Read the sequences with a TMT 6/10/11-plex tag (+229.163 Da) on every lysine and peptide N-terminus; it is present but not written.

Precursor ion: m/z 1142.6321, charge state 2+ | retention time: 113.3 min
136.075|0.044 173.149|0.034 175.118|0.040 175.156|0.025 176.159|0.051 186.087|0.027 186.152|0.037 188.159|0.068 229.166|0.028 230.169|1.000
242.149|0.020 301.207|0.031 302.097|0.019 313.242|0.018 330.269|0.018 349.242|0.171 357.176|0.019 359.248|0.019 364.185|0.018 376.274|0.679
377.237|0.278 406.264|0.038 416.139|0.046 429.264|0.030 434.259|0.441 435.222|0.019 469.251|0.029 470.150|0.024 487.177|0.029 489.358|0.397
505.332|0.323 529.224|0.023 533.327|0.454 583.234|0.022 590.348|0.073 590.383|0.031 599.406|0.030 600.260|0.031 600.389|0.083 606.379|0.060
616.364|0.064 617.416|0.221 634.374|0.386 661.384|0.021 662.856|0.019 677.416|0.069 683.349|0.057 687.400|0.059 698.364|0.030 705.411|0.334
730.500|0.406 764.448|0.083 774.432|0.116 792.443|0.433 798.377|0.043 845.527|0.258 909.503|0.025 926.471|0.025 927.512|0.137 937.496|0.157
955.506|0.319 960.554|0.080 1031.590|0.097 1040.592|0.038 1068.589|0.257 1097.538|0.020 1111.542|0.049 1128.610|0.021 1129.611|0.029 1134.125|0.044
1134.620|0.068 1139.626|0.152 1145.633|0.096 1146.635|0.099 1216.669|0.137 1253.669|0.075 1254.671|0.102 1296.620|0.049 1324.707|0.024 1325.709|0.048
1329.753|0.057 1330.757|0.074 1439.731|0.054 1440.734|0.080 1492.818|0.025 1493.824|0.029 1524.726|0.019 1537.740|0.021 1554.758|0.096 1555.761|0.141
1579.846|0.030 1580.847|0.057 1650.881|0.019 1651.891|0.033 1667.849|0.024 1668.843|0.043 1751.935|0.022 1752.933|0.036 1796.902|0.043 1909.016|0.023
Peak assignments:
ion	m/z
whole tag	230.17
y1+	376.27
b3+	533.33
b2+	434.26
b6+	792.44
y4+	730.50
y2+	489.36
b4+	634.37
b5+	705.41
a3+	505.33
b7+	955.51
b1+	377.24
y5+	845.53
b8+	1068.59
y3+	617.42
a1+	349.24
b7-H2O+	937.50
b9+	1139.63
b13+ isotope	1555.76
y9+	1216.67
a7+	927.51
b6-H2O+	774.43
b10+ isotope	1254.67
y8+ isotope	1146.64
y7+	1031.59
y8+	1145.63
b13+	1554.76
y3-NH3+	600.39
a6+	764.45
b12+ isotope	1440.73
y6+	960.55
b10+	1253.67
y10+ isotope	1330.76
a5+	677.42
parent-NH3++ isotope	1134.62
b4-H2O+	616.36
a4+	606.38
b5-H2O+	687.40
y10+	1329.75
y12+ isotope	1580.85
b12+	1439.73
NADD internal	416.14
parent-NH3++	1134.13
Y immonium	136.08
b14+ isotope	1668.84
a8+	1040.59
a2+	406.26
y14+ isotope	1752.93
y13+ isotope	1651.89
y12+	1579.85
y3-H2O+	599.41
y11+ isotope	1493.82
y8-NH3+ isotope	1129.61
AN internal	186.09
y11+	1492.82
b11+	1324.71
b14+	1667.85
y14+	1751.94
y8-NH3+	1128.61
b13-NH3+	1537.74
LQ internal	242.15
DLQ internal	357.18
y13+	1650.88
ADD internal	302.10
ASYL internal	435.22
y1-NH3+	359.25
SYL internal	364.19
Match: FGVTASYLANADDLQIK 99%
Modifications: only the fixed ones; Molecular formula: C98[13C]8H168N22[15N]2O31; Calculated mass: 2283.2516 Da; Precursor mass error: -0.9 ppm; Explained intensity: 89%; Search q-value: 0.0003; Protein: Glutamate synthase [NADH] (Glts, M9NFH8); Position in protein: 1016-1032; Taxon: Drosophila melanogaster; Measured neutral mass: 2283.250 Da; Order not shown by the fragments: none

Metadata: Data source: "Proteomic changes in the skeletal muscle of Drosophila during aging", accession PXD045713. The analysed material came from Drosophila melanogaster. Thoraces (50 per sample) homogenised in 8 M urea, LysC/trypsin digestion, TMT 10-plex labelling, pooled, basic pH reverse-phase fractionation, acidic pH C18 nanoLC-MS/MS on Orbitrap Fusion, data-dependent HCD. Experimental condition: run type: fraction series; strain: w1118; material: thorax (skeletal muscle), male; mixed conditions: age 1 week and 8 weeks; fraction: 3. Protease: trypsin. Which instrument and fragmentation? Orbitrap Fusion and HCD.